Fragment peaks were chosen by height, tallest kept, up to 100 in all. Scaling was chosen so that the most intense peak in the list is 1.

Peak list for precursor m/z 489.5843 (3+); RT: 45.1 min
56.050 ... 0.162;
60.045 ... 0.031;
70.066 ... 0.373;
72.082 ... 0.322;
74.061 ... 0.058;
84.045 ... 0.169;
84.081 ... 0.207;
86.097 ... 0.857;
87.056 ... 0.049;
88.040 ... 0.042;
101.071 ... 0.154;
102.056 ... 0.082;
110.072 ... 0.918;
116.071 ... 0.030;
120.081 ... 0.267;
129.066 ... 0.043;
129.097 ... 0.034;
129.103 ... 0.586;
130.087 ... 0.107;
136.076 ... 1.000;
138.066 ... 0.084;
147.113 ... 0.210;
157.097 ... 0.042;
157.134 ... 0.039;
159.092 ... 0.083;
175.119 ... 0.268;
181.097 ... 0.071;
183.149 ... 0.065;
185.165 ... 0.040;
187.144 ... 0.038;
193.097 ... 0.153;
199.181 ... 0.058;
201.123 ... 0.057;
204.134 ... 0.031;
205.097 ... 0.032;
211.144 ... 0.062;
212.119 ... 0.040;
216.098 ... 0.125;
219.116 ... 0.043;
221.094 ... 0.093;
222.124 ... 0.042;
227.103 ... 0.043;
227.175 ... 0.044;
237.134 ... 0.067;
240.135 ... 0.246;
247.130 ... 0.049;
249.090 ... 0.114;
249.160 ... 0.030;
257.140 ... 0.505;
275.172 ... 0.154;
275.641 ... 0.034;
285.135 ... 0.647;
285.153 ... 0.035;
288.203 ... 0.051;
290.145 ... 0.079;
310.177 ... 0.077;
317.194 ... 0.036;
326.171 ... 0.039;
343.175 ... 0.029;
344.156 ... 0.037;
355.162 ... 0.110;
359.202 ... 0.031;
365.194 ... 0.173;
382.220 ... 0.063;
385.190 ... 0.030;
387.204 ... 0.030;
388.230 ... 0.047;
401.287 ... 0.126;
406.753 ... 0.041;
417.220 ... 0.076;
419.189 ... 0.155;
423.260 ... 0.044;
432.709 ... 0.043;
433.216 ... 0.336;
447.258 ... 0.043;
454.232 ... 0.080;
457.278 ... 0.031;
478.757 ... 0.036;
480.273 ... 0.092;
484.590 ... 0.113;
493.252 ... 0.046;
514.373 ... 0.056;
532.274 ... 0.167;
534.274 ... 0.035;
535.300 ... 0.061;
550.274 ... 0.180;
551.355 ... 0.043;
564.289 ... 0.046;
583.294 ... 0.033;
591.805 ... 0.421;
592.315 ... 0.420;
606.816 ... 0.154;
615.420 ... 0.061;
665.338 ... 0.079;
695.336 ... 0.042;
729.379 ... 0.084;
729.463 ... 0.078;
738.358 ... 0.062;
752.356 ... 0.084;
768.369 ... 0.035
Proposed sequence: HFPEQVHGFAAAR (very likely, 90%)
Chemical formula: C67H95N21O17 | Calculated monoisotopic mass: 1465.7215 Da | Explained intensity: 40% | Bonds covered: 9 of 12 | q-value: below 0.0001 | Source protein: Dienelactone hydrolase domain-containing protein (CNAG_05638, J9W219) | Residues: 200-212 | Order taken from the database: P3-E4, Q5-V6
Labelled peaks: H immonium = 110.07 | b2 = 285.14 | a2 = 257.14 | y11^2 = 591.81 | y6 = 592.32 | P immonium = 70.07 | V immonium = 72.08 | y1 = 175.12 | F immonium = 120.08 | y7^2 = 365.19 | E-H2O immonium = 84.05 | Q immonium = 101.07 | internal PEQ = 355.16 | y7 = 729.38 | E immonium = 102.06 | internal PEQV = 454.23 | y12^2 = 665.34 | b6 = 738.36 | y5 = 535.30 | y4 = 388.23 | y9^2 = 478.76 | y3 = 317.19 | y10-H2O^2 = 534.27 | y11-NH3^2 = 583.29

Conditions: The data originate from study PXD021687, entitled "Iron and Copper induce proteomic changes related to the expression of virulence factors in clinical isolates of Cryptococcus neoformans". The biological source of the sample is Cryptococcus neoformans VNI. Experimental condition: strain: clinical isolate 2807 (VNI); material: cytoplasmic protein extract of yeast cells; medium: minimal medium. Cleaved with trypsin. These spectra were measured on Q Exactive HF.